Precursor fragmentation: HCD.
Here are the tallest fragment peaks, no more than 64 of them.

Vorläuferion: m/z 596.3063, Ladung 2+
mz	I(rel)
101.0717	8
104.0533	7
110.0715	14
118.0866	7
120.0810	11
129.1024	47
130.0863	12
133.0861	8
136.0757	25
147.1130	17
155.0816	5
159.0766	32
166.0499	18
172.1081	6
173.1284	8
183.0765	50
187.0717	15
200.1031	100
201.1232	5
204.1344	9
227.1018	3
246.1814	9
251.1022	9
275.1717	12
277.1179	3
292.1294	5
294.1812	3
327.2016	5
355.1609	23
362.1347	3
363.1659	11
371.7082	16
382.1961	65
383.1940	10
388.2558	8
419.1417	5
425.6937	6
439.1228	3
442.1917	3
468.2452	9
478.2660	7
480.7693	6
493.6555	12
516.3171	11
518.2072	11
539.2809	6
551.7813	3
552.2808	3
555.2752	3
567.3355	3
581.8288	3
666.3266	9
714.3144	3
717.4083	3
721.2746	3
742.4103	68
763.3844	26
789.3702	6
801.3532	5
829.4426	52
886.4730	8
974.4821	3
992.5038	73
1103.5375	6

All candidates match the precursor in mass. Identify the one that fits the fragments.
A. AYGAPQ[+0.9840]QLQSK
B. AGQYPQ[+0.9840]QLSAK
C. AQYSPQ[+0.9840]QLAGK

Option C, AQYSPQ[+0.9840]QLAGK.

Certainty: 0.95
Runners-up: AQYSPQQ[+0.9840]LAGK 0.05
Fragment matches for the first candidate: Q immonium = 101.0717, y1-H2O = 129.1024, y1-NH3 = 130.0863, Y immonium = 136.0757, y1 = 147.1130, a2 = 172.1081, b2-NH3 = 183.0765, b2 = 200.1031, y2 = 204.1344, PQ[+0.9840] internal = 227.1018, YS internal = 251.1022, y3 = 275.1717, QY internal = 292.1294, PQ[+0.9840]Q internal = 355.1609, b3 = 363.1659, y7++ = 371.7082, y4 = 388.2558, SPQ[+0.9840]Q internal = 442.1917, PQ[+0.9840]QL internal = 468.2452, y5 = 516.3171, PQ[+0.9840]QLA internal = 539.2809, y10-H2O++ = 551.7813, y10-H2O++ 13C = 552.2808, y7 = 742.4103, y8 = 829.4426, y9 = 992.5038, y10-NH3 = 1103.5375